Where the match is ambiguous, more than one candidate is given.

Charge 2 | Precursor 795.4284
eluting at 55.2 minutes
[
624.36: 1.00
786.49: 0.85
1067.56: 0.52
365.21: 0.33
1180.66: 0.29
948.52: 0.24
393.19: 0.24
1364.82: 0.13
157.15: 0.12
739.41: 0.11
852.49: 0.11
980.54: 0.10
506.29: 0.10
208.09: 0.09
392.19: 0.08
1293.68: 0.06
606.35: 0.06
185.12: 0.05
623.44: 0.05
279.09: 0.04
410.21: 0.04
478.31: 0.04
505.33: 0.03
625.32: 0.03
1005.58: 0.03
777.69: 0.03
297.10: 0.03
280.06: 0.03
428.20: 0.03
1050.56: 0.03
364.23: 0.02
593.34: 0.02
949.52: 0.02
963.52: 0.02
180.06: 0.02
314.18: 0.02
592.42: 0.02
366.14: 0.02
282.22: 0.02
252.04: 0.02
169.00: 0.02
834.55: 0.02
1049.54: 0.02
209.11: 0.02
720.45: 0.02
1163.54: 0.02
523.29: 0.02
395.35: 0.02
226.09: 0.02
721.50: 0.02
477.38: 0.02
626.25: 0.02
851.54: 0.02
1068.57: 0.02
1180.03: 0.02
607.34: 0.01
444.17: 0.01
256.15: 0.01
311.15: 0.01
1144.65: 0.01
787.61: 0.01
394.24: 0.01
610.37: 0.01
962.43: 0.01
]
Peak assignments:
| m/z | ion |
|---|---|
| 185.12 | y1 |
| 208.09 | b2-H2O |
| 279.09 | b3-H2O |
| 314.18 | y2 |
| 392.19 | b4-H2O |
| 393.19 | b4-NH3 |
| 394.24 | b4-NH3 13C |
| 428.20 | y3 |
| 505.33 | b5-H2O |
| 506.29 | b5-NH3 |
| 592.42 | b6-H2O |
| 593.34 | b6-NH3 |
| 606.35 | y5-H2O |
| 610.37 | b6 |
| 624.36 | y5 |
| 625.32 | y5 13C |
| 720.45 | b7-H2O |
| 739.41 | y6 |
| 786.49 | precursor-H2O++ |
| 851.54 | b8 |
| 852.49 | y7 |
| 948.52 | b9-H2O |
| 963.52 | y8-NH3 |
| 980.54 | y8 |
| 1049.54 | y9-H2O |
| 1050.56 | y9-NH3 |
| 1067.56 | y9 |
| 1068.57 | y9 13C |
| 1144.65 | b11-H2O |
| 1180.66 | y10 |
| 1293.68 | y11 |
| 1364.82 | y12 |
Putative peptide: QPAIISQLDPVNER[+10.0083]
P(correct): 0.99
Modified residues: a heavy SILAC label on R14
Chemical formula: C62[13C]6H114N16[15N]4O23
Calculated mass: 1588.8448 Da
Cleavages seen: 11 of 13
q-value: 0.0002
Protein match: ATP-dependent RNA helicase A (DHX9, Q08211)
Neutral mass: 1588.842 Da

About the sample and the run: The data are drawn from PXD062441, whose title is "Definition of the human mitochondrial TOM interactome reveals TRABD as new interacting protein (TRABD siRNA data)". This sample is of Homo sapiens origin. Sample conditions: strain: HEK293 Flp-In T-REx; material: whole cell lysate; medium: SILAC DMEM high glucose with 10% dialyzed FBS; time: 72 h after siRNA transfection; silac mix: TRABD siRNA versus non-targeting siRNA. Proteins were subjected to digestion with trypsin. Fragmentation: HCD; instrument: Orbitrap Ascend. Fragment masses are of low resolution, good to about 0.5 m/z.